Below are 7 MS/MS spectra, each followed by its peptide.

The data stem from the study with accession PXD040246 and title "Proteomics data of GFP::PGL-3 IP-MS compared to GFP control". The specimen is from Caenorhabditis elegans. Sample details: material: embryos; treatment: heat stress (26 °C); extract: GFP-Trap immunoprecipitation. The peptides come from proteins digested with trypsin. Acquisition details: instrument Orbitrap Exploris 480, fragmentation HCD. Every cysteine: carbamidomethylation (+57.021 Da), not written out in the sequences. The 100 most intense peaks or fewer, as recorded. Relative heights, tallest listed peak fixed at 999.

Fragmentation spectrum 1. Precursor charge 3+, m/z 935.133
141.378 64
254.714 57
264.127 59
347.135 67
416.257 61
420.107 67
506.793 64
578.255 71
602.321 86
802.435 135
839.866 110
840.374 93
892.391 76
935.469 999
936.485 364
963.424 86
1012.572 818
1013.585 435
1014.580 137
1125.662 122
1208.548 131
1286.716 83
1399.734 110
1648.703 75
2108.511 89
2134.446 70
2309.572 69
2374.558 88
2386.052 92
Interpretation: ANAHPQCIATSGPVNCLPITVADQIR
How sure: 0.90
Monoisotopic mass: 2802.3905 Da | Protein: General transcription factor IIH subunit 4 (gtf-2h4, K8F7X5) | Protein's organism: Caenorhabditis elegans
Marked peaks:
  416.26 y(3)
  506.79 y(9)²⁺
  602.32 y(5)
  802.44 y(7)
  839.87 b(16)²⁺
  840.37 b(16)²⁺ M+1
  892.39 b(8)
  963.42 b(9)
  1012.57 y(9)
  1125.66 y(10)
  1208.55 b(12)
  1399.73 y(12)

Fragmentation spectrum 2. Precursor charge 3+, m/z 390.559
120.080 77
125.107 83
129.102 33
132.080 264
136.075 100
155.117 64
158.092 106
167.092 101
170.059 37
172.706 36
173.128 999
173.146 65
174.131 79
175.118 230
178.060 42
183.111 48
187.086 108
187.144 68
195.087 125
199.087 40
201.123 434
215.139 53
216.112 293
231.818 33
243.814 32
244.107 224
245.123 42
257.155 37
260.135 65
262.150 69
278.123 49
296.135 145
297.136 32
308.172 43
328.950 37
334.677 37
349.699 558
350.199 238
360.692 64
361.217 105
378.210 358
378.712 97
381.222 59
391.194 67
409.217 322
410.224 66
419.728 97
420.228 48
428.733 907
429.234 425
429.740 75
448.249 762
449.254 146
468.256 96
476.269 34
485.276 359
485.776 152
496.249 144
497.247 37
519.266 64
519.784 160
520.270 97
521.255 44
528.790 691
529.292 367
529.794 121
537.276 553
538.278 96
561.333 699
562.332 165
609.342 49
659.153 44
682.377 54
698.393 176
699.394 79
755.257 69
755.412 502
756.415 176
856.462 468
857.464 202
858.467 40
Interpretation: LSLTGHISSVR
How sure: 0.98
Monoisotopic mass: 1168.6564 Da | Protein: Pleiotropic regulator 1 (plrg-1, G5EEL2) | Protein's organism: Caenorhabditis elegans
Marked peaks:
  158.09 y(1)-NH3
  167.09 internal GH-CO
  173.13 a(2)
  174.13 a(2) M+1
  175.12 y(1)
  183.11 b(2)-H2O
  187.14 internal LT-CO
  195.09 internal GH
  201.12 b(2)
  215.14 internal LT
  216.11 y(4)-NH3²⁺
  278.12 internal TGH-H2O
  296.14 internal TGH
  297.14 internal TGH M+1
  308.17 internal GHI
  349.70 y(6)²⁺
  350.20 y(6)²⁺ M+1
  361.22 y(3)
  378.21 y(7)²⁺
  378.71 y(7)²⁺ M+1
  409.22 internal LTGH
  410.22 internal LTGH M+1
  419.73 y(8)-H2O²⁺
  420.23 y(8)-H2O²⁺ M+1
  428.73 y(8)²⁺
  429.23 y(8)²⁺ M+1
  429.74 y(8)²⁺ M+2
  448.25 y(4)
  449.25 y(4) M+1
  476.27 y(9)-H2O²⁺
  485.28 y(9)²⁺
  485.78 y(9)²⁺ M+1
  519.78 y(10)-H2O²⁺
  528.79 y(10)²⁺
  529.29 y(10)²⁺ M+1
  529.79 y(10)²⁺ M+2
  561.33 y(5)
  562.33 y(5) M+1
  698.39 y(6)
  699.39 y(6) M+1
  755.41 y(7)
  756.42 y(7) M+1
  856.46 y(8)
  857.46 y(8) M+1
  858.47 y(8) M+2

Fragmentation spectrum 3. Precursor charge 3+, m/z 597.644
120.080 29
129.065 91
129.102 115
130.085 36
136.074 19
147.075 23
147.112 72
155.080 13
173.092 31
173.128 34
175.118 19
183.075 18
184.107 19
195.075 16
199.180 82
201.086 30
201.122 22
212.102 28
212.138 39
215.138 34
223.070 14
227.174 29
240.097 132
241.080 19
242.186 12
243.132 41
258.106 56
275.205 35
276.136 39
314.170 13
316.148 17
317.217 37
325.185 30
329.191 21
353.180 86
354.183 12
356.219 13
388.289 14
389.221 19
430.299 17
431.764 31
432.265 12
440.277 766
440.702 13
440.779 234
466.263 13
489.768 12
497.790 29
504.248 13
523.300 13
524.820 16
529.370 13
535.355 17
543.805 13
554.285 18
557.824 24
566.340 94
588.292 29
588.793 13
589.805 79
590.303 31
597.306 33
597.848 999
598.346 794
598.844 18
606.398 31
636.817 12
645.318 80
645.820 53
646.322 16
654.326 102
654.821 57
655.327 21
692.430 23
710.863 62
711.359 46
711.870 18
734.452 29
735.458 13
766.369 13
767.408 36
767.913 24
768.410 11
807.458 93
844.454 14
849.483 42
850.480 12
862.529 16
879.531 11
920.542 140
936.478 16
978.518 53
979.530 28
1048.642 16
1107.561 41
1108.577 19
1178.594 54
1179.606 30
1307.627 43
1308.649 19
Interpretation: EQLIEAEEDQAFLKK
How sure: 0.99
Monoisotopic mass: 1789.9098 Da | Protein: Dynein light intermediate chain (dli-1, G5ED34) | Protein's organism: Caenorhabditis elegans
Marked peaks:
  120.08 immonium F
  129.10 y(1)-H2O
  130.09 y(1)-NH3
  147.11 y(1)
  240.10 b(2)-H2O
  241.08 b(2)-NH3
  258.11 b(2)
  275.21 y(2)
  314.17 internal IEA
  353.18 b(3)-H2O
  354.18 b(3)-H2O M+1
  356.22 internal LIE
  388.29 y(3)
  466.26 b(4)-H2O
  489.77 y(8)²⁺
  535.36 y(4)
  554.29 y(9)²⁺
  589.81 y(10)²⁺
  590.30 y(10)²⁺ M+1
  606.40 y(5)
  645.32 y(11)-H2O²⁺
  645.82 y(11)-H2O²⁺ M+1
  646.32 y(11)-H2O²⁺ M+2
  654.33 y(11)²⁺
  654.82 y(11)²⁺ M+1
  655.33 y(11)²⁺ M+2
  710.86 y(12)²⁺
  711.36 y(12)²⁺ M+1
  734.45 y(6)
  735.46 y(6) M+1
  767.41 y(13)²⁺
  767.91 y(13)²⁺ M+1
  768.41 y(13)²⁺ M+2
  849.48 y(7)
  850.48 y(7) M+1
  978.52 y(8)
  979.53 y(8) M+1
  1107.56 y(9)
  1178.59 y(10)
  1179.61 y(10) M+1
  1307.63 y(11)

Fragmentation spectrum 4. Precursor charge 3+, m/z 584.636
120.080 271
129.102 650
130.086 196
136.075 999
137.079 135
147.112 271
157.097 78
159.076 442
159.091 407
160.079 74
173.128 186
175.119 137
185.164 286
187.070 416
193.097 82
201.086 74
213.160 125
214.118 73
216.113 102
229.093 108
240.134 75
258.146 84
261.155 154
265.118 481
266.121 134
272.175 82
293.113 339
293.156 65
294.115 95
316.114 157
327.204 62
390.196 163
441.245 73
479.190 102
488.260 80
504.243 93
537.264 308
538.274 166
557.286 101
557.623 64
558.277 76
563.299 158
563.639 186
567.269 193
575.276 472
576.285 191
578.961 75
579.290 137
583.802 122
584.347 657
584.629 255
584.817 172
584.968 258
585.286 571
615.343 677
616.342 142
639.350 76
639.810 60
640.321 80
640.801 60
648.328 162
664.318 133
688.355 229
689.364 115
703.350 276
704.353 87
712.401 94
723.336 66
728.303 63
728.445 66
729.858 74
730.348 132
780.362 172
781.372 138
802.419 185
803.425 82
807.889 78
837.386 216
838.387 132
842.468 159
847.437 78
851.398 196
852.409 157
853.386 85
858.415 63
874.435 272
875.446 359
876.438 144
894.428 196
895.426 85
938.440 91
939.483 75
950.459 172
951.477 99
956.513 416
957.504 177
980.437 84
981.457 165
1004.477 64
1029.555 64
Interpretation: RLM(ox)ASQVLNHEYFK
How sure: 0.99
Monoisotopic mass: 1750.8825 Da | Protein: Protein kinase domain-containing protein (CELE_F52B5.2, Q20643) | Protein's organism: Caenorhabditis elegans
Marked peaks:
  120.08 immonium F
  129.10 y(1)-H2O
  130.09 y(1)-NH3
  136.08 immonium Y
  137.08 immonium Y M+1
  147.11 y(1)
  327.20 internal VLN
  488.26 b(4)
  557.29 b(5)-H2O
  558.28 b(5)-NH3
  563.30 prec-CH4SO³⁺
  563.64 prec-CH4SO³⁺ M+1
  578.96 prec-NH3³⁺
  579.29 prec-NH3³⁺ M+1
  584.63 prec³⁺
  584.97 prec³⁺ M+1
  639.35 b(6)-CH4SO
  639.81 b(11)-NH3²⁺
  648.33 b(11)²⁺
  703.35 b(6)
  704.35 b(6) M+1
  723.34 y(5)
  729.86 b(12)²⁺
  802.42 b(7)
  803.43 b(7) M+1
  837.39 y(6)
  838.39 y(6) M+1
  876.44 prec²⁺
  950.46 y(7)
  1029.56 b(9)

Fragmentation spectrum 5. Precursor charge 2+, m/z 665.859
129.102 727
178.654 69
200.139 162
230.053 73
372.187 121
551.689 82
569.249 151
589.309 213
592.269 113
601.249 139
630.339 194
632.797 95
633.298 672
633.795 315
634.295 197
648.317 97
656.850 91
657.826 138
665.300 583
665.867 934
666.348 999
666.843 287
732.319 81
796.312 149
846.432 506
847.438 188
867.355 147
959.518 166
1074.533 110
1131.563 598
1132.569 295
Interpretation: AKGDLGTVAQQSR
How sure: 0.99
Monoisotopic mass: 1329.7001 Da | Protein: DNA ligase 1 (lig-1, Q27474) | Protein's organism: Caenorhabditis elegans
Marked peaks:
  200.14 b(2)
  372.19 b(4)
  589.31 y(5)
  630.34 y(12)²⁺
  656.85 prec-H2O²⁺
  846.43 y(8)
  847.44 y(8) M+1
  959.52 y(9)
  1074.53 y(10)
  1131.56 y(11)
  1132.57 y(11) M+1

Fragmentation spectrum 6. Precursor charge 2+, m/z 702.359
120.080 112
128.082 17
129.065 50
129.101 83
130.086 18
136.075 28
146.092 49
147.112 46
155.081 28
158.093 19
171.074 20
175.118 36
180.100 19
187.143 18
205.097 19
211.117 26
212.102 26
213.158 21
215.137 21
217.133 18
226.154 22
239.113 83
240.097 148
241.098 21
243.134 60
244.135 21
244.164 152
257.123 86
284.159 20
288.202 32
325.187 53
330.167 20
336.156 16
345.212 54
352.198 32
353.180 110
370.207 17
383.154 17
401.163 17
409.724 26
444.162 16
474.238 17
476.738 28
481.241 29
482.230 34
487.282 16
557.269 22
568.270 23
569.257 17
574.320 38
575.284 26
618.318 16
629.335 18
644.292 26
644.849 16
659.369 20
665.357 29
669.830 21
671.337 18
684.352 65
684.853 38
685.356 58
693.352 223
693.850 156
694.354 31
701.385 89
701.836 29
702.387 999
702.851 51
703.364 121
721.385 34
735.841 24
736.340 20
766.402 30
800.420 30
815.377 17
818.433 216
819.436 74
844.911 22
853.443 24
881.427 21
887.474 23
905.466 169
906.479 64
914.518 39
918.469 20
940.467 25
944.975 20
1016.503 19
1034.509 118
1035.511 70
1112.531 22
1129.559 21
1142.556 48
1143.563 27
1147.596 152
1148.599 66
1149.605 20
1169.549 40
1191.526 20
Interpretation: QQLESPFSAATPK
How sure: 0.99
Monoisotopic mass: 1402.7092 Da | Protein: HoloCentric chromosome binding Protein (hcp-2, Q22257) | Protein's organism: Caenorhabditis elegans
Marked peaks:
  120.08 immonium F
  129.10 y(1)-H2O
  130.09 y(1)-NH3
  147.11 y(1)
  215.14 internal LE-CO
  226.15 y(2)-H2O
  239.11 b(2)-H2O
  240.10 b(2)-NH3
  241.10 b(2)-NH3 M+1
  243.13 internal LE
  244.14 internal LE M+1
  244.16 y(2)
  257.12 b(2)
  330.17 internal LES
  345.21 y(3)
  352.20 b(3)-H2O
  353.18 b(3)-NH3
  370.21 b(3)
  409.72 y(8)²⁺
  481.24 b(4)-H2O
  482.23 b(4)-NH3
  487.28 y(5)
  568.27 b(5)-H2O
  569.26 b(5)-NH3
  574.32 y(6)
  629.34 y(12)-H2O²⁺
  693.35 prec-H2O²⁺
  693.85 prec-H2O²⁺ M+1
  694.35 prec-H2O²⁺ M+2
  721.39 y(7)
  800.42 y(8)-H2O
  818.43 y(8)
  819.44 y(8) M+1
  905.47 y(9)
  1016.50 y(10)-H2O
  1034.51 y(10)
  1035.51 y(10) M+1
  1142.56 b(11)-H2O
  1143.56 b(11)-H2O M+1
  1147.60 y(11)
  1148.60 y(11) M+1
  1149.61 y(11) M+2

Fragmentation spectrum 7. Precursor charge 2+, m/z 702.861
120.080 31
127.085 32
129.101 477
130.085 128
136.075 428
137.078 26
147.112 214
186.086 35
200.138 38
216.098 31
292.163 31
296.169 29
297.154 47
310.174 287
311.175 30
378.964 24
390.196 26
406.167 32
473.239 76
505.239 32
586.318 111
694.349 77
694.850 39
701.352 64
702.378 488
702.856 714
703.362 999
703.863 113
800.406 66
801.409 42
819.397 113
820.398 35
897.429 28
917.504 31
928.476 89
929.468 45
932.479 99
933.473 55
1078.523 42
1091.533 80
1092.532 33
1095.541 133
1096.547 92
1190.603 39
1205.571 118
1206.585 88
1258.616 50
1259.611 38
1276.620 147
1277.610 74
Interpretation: KANYQVDLYYK
How sure: 0.99
Monoisotopic mass: 1403.7085 Da | Protein: Chromatin-remodeling complex ATPase chain isw-1 (isw-1, P41877) | Protein's organism: Caenorhabditis elegans
Marked peaks:
  129.10 y(1)-H2O
  130.09 y(1)-NH3
  136.08 immonium Y
  137.08 immonium Y M+1
  147.11 y(1)
  186.09 internal AN
  200.14 b(2)
  292.16 y(2)-H2O
  296.17 b(3)-H2O
  297.15 b(3)-NH3
  310.17 y(2)
  311.18 y(2) M+1
  406.17 internal NYQ
  473.24 y(3)
  505.24 internal NYQV
  586.32 y(4)
  694.35 prec-NH3²⁺
  694.85 prec-NH3²⁺ M+1
  702.86 prec²⁺
  703.36 prec²⁺ M+1
  703.86 prec²⁺ M+2
  800.41 y(6)
  801.41 y(6) M+1
  819.40 b(7)
  820.40 b(7) M+1
  928.48 y(7)
  932.48 b(8)
  1078.52 b(9)-NH3
  1091.53 y(8)
  1092.53 y(8) M+1
  1095.54 b(9)
  1096.55 b(9) M+1
  1205.57 y(9)
  1258.62 b(10)
  1259.61 b(10) M+1
  1276.62 y(10)